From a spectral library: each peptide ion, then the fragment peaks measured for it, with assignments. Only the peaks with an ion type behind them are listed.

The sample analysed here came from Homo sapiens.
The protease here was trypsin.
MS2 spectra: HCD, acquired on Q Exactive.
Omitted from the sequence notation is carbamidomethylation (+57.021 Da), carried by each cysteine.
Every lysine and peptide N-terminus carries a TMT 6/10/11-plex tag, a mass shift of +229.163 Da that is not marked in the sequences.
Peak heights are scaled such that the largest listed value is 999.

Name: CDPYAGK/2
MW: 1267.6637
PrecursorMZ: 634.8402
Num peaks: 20
136.0758 13 imm Y
230.1702 562 whole tag
233.1286 27 int(PY-CO)
261.1231 11 int(PY)
362.2055 141 a1
376.2758 136 y1
390.2007 217 b1
433.2971 206 y2
504.3340 188 y3
505.2279 999 b2
602.2823 32 b3
625.8319 14 parent-H2O++
667.3973 84 y4
737.3464 53 a4
764.4503 848 y5
765.3449 82 b4
808.3884 33 a5
836.3790 61 b5
879.4779 80 y6
893.4009 48 b6
Posterior probability: 0.99